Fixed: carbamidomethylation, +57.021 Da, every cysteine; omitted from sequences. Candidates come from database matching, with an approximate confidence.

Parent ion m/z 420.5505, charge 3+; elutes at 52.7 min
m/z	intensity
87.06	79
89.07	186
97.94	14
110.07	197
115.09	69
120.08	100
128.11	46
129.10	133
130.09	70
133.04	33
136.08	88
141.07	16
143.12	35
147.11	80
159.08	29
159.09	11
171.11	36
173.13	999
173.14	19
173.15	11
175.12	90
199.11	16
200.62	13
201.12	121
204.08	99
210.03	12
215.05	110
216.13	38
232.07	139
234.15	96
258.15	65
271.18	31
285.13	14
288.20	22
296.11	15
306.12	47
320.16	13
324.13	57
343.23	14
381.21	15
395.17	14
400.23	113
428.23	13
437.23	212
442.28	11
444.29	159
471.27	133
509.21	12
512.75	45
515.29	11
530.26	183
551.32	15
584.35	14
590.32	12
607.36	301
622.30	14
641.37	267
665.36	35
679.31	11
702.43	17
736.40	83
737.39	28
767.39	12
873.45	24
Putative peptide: SLGEHANIGFSK
Confidence in the match: 99%
Modified residues: none | Calculated mass: 1258.6306 Da | Error: -0.7 ppm | Share of listed intensity explained: 55% | Cleavages seen: 9 of 11 | Taxon: Nematostella vectensis
Peak labels:
87.06	79	N immonium
89.07	186	unknown
97.94	14	unknown
110.07	197	H immonium
115.09	69	unknown
120.08	100	F immonium
128.11	46	unknown
129.10	133	y1-H2O+
130.09	70	y1-NH3+
133.04	33	unknown
136.08	88	unknown
141.07	16	unknown
143.12	35	int(LG-CO)
147.11	80	y1+
159.08	29	unknown
159.09	11	unknown
171.11	36	int(LG)
173.13	999	a2+
173.14	19	unknown
173.15	11	unknown
175.12	90	unknown
199.11	16	unknown
200.62	13	unknown
201.12	121	b2+
204.08	99	unknown
210.03	12	unknown
215.05	110	unknown
216.13	38	y2-H2O+
232.07	139	unknown
234.15	96	y2+
258.15	65	b3+
271.18	31	unknown
285.13	14	unknown
288.20	22	unknown
296.11	15	unknown
306.12	47	int(GEH-H2O)
320.16	13	unknown
324.13	57	int(GEH)
343.23	14	unknown
381.21	15	y3+
395.17	14	int(GEHA)
400.23	113	unknown
428.23	13	y8-H2O++
437.23	212	y8++
442.28	11	unknown
444.29	159	unknown
471.27	133	unknown
509.21	12	unknown
512.75	45	unknown
515.29	11	unknown
530.26	183	y10++
551.32	15	y5+
584.35	14	unknown
590.32	12	unknown
607.36	301	unknown
622.30	14	unknown
641.37	267	unknown
665.36	35	y6+
679.31	11	unknown
702.43	17	unknown
736.40	83	y7+
737.39	28	unknown
767.39	12	unknown
873.45	24	y8+

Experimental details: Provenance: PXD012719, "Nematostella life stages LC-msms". Origin (species): Nematostella vectensis. Protease for the digest: trypsin. Setup: Q Exactive, HCD.